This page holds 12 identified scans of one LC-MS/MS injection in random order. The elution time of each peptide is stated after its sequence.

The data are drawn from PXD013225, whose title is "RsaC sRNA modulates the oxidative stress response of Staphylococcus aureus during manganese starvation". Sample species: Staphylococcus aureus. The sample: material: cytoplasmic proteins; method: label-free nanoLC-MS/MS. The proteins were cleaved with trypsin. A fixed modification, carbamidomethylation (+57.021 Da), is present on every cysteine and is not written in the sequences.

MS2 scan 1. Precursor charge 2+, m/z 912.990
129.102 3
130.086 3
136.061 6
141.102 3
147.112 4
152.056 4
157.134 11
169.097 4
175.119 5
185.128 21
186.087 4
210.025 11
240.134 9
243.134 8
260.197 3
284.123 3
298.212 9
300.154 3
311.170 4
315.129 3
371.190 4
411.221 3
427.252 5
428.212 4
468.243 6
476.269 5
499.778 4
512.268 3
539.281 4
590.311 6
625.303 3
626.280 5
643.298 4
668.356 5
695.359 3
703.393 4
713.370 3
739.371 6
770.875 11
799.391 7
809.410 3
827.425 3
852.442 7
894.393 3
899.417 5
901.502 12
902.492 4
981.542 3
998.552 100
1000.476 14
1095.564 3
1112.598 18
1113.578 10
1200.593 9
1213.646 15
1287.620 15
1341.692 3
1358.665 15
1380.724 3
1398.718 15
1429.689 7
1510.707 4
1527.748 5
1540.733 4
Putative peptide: AILEGQTNPPTLNSEIK [firm, 99%]
Matched peaks: y1-H2O 129.102 | y1-NH3 130.086 | y1 147.112 | a2 157.134 | b2 185.128 | internal-GQ 186.087 | internal-LE 243.134 | y2 260.197 | b3 298.212 | internal-LEG 300.154 | internal-EGQ 315.129 | b4 427.252 | internal-LEGQ 428.212 | y4 476.269 | y9 2+ 499.778 | y5 590.311 | b7-H2O 695.359 | y6 703.393 | b7 713.370 | b8-H2O 809.410 | b8 827.425 | y8 901.502 | y9-NH3 981.542 | y9 998.552 | y10-NH3 1095.564 | y10 1112.598 | y11 1213.646 | y12 1341.692 | y13-H2O 1380.724 | y13 1398.718 | y14 1527.748
Likely interfering peptide: LDPAAASSITCAGVTTYK (2+), giving y3 411.221 | b5 468.243 | y4 512.268 | b6 539.281 | y6 668.356 | y9 1000.476 | y11 1200.593 | y12 1287.620 | y13 1358.665 | y14 1429.689
Recorded at 97.2 min

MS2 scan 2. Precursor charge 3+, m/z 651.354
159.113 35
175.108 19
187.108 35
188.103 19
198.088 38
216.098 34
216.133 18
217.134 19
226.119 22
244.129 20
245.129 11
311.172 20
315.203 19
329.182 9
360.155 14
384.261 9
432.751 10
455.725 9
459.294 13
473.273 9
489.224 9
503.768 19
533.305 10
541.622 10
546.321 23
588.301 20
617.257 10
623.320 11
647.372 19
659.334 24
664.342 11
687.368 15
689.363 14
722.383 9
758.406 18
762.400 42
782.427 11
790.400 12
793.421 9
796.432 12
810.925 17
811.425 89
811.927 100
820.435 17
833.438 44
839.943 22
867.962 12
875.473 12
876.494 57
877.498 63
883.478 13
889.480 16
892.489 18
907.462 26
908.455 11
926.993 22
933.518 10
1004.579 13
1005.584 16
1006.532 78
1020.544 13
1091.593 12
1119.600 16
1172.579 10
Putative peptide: VSGVIEHGLNIADTSKGVVG [firm, 99%]
Matched peaks: a2 159.113 | y2 175.108 | b2 187.108 | a3 216.133 | b3-H2O 226.119 | b3 244.129 | internal-KGVV 384.261 | y5 459.294 | b10 2+ 503.768 | y6 546.321 | y7 647.372 | b7 722.383 | y8 762.400 | y16-H2O 2+ 796.432 | b16 2+ 811.425 | b16 2+ isotope 811.927 | y9 833.438 | b17 2+ 839.943 | y18 2+ 883.478 | b18 2+ 889.480 | b9 892.489 | y19 2+ 926.993 | b10 1006.532
Recorded at 116.3 min

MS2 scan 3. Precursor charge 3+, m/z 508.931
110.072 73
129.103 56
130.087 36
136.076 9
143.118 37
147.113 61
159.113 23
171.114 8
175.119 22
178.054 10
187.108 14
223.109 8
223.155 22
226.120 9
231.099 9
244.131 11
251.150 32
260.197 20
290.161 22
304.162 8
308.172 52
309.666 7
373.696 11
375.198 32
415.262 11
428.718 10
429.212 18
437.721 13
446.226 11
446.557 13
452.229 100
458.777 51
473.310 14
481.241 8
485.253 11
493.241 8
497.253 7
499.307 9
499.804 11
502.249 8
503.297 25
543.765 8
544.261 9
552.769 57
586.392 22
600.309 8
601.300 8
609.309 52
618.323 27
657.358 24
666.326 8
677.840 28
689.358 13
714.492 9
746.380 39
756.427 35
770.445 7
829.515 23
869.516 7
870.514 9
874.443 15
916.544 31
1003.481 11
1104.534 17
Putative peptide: AVHLTEQGADKAER [firm, 99%]
Matched peaks: imm. H 110.072 | a2 143.118 | b2 171.114 | y1 175.119 | internal-HL-CO 223.155 | internal-TE 231.099 | internal-DK 244.131 | internal-HL 251.150 | b3-H2O 290.161 | y2 304.162 | b3 308.172 | y5 2+ 309.666 | y7 2+ 373.696 | y3 375.198 | y8-H2O 2+ 428.718 | y8-NH3 2+ 429.212 | y8 2+ 437.721 | y12 3+ 452.229 | internal-HLTE 481.241 | y13 3+ 485.253 | y9-H2O 2+ 493.241 | y9 2+ 502.249 | y4 503.297 | y10-H2O 2+ 543.765 | y10-NH3 2+ 544.261 | y10 2+ 552.769 | y5-H2O 600.309 | y5-NH3 601.300 | y11 2+ 609.309 | y5 618.323 | y12 2+ 677.840 | y6 689.358 | y7 746.380 | y8 874.443 | y9 1003.481 | y10 1104.534
Recorded at 63.4 min

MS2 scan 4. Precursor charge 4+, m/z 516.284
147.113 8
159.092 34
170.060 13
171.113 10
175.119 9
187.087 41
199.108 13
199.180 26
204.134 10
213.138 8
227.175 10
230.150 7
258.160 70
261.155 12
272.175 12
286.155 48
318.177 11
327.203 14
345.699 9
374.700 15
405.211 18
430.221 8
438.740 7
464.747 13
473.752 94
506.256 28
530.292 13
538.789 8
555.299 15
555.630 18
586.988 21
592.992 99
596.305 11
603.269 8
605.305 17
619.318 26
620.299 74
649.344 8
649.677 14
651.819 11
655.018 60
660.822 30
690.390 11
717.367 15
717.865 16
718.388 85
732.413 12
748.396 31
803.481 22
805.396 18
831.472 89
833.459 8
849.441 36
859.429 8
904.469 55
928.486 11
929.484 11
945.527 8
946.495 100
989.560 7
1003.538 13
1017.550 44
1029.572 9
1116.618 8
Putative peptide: VWIYRGEVLPTKNTSGGGK [firm, 99%]
Matched peaks: y1 147.113 | imm. W 159.092 | internal-PT-CO 171.113 | internal-PT 199.108 | y2 204.134 | internal-TK 230.150 | a2 258.160 | y3 261.155 | b2 286.155 | y4 318.177 | internal-PTK 327.203 | y8 2+ 374.700 | y5 405.211 | y10-H2O 2+ 464.747 | y10 2+ 473.752 | y6 506.256 | y11 2+ 530.292 | y16 3+ 555.299 | y16 3+ isotope 555.630 | y17 3+ 592.992 | y7-NH3 603.269 | y7 620.299 | b11-NH3 2+ 649.344 | y18 3+ 655.018 | y8 748.396 | y9 849.441 | b7 904.469 | y10-H2O 928.486 | y10-H2O isotope 929.484 | y10 946.495 | b8 1003.538 | b9 1116.618
Recorded at 121.8 min

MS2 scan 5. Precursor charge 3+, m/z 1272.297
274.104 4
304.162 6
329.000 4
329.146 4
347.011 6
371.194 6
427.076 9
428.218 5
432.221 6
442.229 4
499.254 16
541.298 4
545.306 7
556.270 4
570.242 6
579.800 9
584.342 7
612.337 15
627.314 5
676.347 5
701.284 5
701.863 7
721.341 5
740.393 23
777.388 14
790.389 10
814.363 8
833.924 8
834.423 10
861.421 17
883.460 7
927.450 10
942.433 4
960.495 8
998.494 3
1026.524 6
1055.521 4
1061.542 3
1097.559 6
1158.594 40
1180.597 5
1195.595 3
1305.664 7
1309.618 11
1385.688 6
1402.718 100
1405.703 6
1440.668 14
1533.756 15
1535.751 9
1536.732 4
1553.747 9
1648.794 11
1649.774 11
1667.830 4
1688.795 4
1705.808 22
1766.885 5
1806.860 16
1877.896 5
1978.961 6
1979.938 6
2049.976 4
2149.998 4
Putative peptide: AIADAGIQPEDIDMIIVATATGDMPFPTVANMLQER [firm, 99%]
Matched peaks: internal-TGD 274.104 | y2 304.162 | b4 371.194 | y3 432.221 | b5 442.229 | b6 499.254 | y4 545.306 | internal-PEDID 570.242 | y10 2+ 579.800 | a7 584.342 | b7 612.337 | y5 676.347 | internal-PEDIDM 701.284 | y12 2+ 701.863 | b8 740.393 | y6 790.389 | y7 861.421 | y8 960.495 | y9 1061.542 | y10 1158.594 | y11 1305.664 | y12-NH3 1385.688 | y12 1402.718 | b14 1440.668 | y13 1533.756 | b15-H2O 1535.751 | b15-NH3 1536.732 | b15 1553.747 | y14 1648.794 | y15-NH3 1688.795 | y15 1705.808 | y16 1806.860 | y17 1877.896 | y19 2049.976
Recorded at 141.6 min

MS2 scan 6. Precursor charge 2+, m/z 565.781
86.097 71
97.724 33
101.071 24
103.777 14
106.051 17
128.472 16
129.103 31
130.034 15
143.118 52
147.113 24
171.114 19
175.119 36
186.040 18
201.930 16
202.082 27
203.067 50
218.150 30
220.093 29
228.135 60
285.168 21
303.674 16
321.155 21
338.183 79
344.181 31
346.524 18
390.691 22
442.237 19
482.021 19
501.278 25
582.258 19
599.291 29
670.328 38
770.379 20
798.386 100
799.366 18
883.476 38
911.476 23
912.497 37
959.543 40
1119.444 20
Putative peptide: QRQGEAQLNS [firm, 99%]
Matched peaks: imm. L/I 86.097 | a1 101.071 | y1 106.051 | y2-H2O 202.082 | y2-NH3 203.067 | y2 220.093 | b2 285.168 | b7-H2O 2+ 390.691 | b5 599.291 | b6 670.328 | b7 798.386 | a8 883.476 | b8 911.476
Recorded at 27.0 min

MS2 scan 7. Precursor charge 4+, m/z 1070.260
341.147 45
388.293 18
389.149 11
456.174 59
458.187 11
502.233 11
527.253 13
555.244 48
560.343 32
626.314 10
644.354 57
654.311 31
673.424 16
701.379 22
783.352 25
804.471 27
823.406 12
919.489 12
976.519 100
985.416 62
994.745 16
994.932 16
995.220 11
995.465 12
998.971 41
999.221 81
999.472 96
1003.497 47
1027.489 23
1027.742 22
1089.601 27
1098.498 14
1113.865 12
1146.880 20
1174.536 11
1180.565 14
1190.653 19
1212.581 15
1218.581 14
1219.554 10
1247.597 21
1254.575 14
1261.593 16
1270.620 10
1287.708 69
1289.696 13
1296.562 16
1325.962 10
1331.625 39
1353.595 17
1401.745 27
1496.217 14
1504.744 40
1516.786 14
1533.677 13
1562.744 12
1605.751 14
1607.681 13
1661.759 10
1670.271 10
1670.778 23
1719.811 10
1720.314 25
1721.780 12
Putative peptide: ATLPNEDVVESDPSTTKAYLENEEEDNPTIGDMIGDKLK [firm, 99%]
Matched peaks: internal-PNE 341.147 | y3 388.293 | internal-PNED 456.174 | internal-NEDV 458.187 | internal-PNEDV 555.244 | y5 560.343 | b6 626.314 | y12 2+ 644.354 | internal-PNEDVV 654.311 | y6 673.424 | y13 2+ 701.379 | y7 804.471 | y15 2+ 823.406 | y8 919.489 | y9 976.519 | y36 4+ 998.971 | y36 4+ isotope 999.221 | y36 4+ 2nd isotope 999.472 | y27 3+ 1003.497 | y10 1089.601 | y30 3+ 1113.865 | y31 3+ 1146.880 | y11 1190.653 | y22 2+ 1247.597 | y12 1287.708 | y36 3+ 1331.625 | y13 1401.745 | y27-NH3 2+ 1496.217 | y27 2+ 1504.744 | y14 1516.786 | y29 2+ 1605.751 | y30-NH3 2+ 1661.759 | y30 2+ 1670.271 | y30 2+ isotope 1670.778 | y31 2+ 1719.811 | y31 2+ isotope 1720.314
Recorded at 132.5 min

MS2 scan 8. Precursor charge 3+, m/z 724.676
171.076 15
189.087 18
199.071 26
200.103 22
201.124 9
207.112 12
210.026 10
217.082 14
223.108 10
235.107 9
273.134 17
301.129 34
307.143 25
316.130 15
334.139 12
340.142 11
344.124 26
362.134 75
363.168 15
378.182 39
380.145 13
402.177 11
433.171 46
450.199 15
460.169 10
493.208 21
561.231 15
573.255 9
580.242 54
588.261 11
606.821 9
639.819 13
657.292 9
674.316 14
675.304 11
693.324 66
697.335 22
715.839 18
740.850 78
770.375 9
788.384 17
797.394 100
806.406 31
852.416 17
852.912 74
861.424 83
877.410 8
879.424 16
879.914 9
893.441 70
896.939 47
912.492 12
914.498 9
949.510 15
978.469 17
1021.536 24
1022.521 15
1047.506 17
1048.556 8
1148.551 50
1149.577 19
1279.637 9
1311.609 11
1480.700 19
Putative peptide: ESYAQLSDEQKSILSDACK [firm, 99%]
Matched peaks: a2 189.087 | b2-H2O 199.071 | internal-AQ 200.103 | internal-LS 201.124 | internal-YA-CO 207.112 | b2 217.082 | internal-YA 235.107 | y2 307.143 | b3-H2O 362.134 | internal-YAQ 363.168 | y3 378.182 | b3 380.145 | b4-H2O 433.171 | internal-SYAQ 450.199 | internal-SDEQ 460.169 | y4 493.208 | b5-H2O 561.231 | y5 580.242 | y11 2+ 639.819 | b6-H2O 674.316 | b6-NH3 675.304 | y6 693.324 | y12 2+ 697.335 | y13 2+ 740.850 | y14 2+ 797.394 | y7 806.406 | y15-H2O 2+ 852.416 | y15-NH3 2+ 852.912 | y15 2+ 861.424 | y8 893.441 | y16 2+ 896.939 | y17 2+ 978.469 | y9 1021.536 | y13 1480.700
Recorded at 111.2 min

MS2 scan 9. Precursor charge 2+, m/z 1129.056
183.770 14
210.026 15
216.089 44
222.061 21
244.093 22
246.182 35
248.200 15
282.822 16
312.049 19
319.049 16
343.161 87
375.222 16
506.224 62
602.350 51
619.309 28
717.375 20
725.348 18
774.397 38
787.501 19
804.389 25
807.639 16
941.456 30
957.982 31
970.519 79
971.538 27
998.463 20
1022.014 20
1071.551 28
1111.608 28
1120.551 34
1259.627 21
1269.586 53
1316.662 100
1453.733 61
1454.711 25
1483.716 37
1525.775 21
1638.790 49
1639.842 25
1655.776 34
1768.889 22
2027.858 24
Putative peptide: DVQYLNAHGTSTPVGDLNEVK [firm, 99%]
Matched peaks: internal-NE 244.093 | y2 246.182 | b3 343.161 | y3 375.222 | b4 506.224 | y5 602.350 | b5 619.309 | y6 717.375 | y7 774.397 | b7 804.389 | b8 941.456 | y18 2+ 957.982 | y9 970.519 | b9 998.463 | y19 2+ 1022.014 | y10 1071.551 | p-NH3 2+ 1120.551 | y12 1259.627 | b12-H2O 1269.586 | y13 1316.662 | y14 1453.733 | b14 1483.716 | y16 1638.790 | b16 1655.776
Recorded at 102.0 min

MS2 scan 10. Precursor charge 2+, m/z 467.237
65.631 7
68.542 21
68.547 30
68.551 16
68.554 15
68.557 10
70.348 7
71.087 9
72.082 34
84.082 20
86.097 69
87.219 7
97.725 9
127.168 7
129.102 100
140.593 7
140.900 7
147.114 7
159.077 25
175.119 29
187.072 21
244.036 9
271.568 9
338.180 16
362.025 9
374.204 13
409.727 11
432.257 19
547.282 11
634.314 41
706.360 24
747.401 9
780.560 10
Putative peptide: DALSDKER [firm, 99%]
Matched peaks: imm. K-NH3 84.082 | imm. L/I 86.097 | a2 159.077 | y1 175.119 | b2 187.072 | y6 2+ 374.204 | y7 2+ 409.727 | y3 432.257 | y4 547.282 | y5 634.314 | y6 747.401
Recorded at 26.8 min

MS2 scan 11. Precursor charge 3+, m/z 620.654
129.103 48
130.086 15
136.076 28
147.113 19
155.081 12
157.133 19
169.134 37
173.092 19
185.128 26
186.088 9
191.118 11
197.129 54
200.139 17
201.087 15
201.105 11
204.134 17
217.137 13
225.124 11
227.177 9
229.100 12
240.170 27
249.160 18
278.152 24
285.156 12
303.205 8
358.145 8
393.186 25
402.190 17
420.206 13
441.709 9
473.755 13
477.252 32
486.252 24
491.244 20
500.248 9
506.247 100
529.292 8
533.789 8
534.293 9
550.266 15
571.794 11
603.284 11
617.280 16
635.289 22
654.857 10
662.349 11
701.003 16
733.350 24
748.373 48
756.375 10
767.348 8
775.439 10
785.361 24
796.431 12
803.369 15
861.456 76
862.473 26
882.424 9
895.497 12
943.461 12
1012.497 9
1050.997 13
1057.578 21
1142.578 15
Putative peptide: EAAKKCDPVILEPMMK [firm, 99%]
Matched peaks: y1-H2O 129.103 | y1-NH3 130.086 | y1 147.113 | internal-PV-CO 169.134 | a2 173.092 | internal-PV 197.129 | internal-AK 200.139 | b2 201.087 | internal-PM-CO 201.105 | internal-IL 227.177 | internal-PM 229.100 | y2 278.152 | internal-EPM 358.145 | b7-H2O 2+ 393.186 | b7 2+ 402.190 | b8-H2O 2+ 441.709 | b9-H2O 2+ 491.244 | b9 2+ 500.248 | y4 506.247 | y9 2+ 529.292 | y5-H2O 617.280 | y5 635.289 | y6 748.373 | b7-H2O 785.361 | b7 803.369 | y7 861.456 | b8-H2O 882.424 | y9 1057.578
Recorded at 118.1 min

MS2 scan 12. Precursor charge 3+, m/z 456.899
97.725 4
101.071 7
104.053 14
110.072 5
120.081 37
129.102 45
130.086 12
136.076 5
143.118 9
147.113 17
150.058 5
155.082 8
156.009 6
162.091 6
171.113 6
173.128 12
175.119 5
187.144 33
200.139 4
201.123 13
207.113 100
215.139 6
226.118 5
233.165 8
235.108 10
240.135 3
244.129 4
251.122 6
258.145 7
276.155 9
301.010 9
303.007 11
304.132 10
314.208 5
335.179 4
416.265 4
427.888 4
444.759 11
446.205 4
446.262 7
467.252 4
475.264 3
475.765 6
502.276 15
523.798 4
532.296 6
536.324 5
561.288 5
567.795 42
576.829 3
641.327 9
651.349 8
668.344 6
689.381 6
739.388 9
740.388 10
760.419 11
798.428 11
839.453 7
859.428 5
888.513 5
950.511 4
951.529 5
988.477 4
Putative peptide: SFMDKAKDAVEK [firm, 99%]
Matched peaks: imm. M 104.053 | imm. F 120.081 | y1-H2O 129.102 | y1-NH3 130.086 | internal-AV-CO 143.118 | y1 147.113 | internal-AV 171.113 | internal-KA 200.139 | a2 207.113 | b2 235.108 | internal-DK 244.129 | y2-H2O 258.145 | y2 276.155 | y11 3+ 427.888 | y8 2+ 444.759 | internal-MDKA 446.205 | y4 446.262 | y9 2+ 502.276 | y5 561.288 | y10 2+ 567.795 | y11 2+ 641.327 | y6 689.381 | y7 760.419 | y8 888.513
Recorded at 114.3 min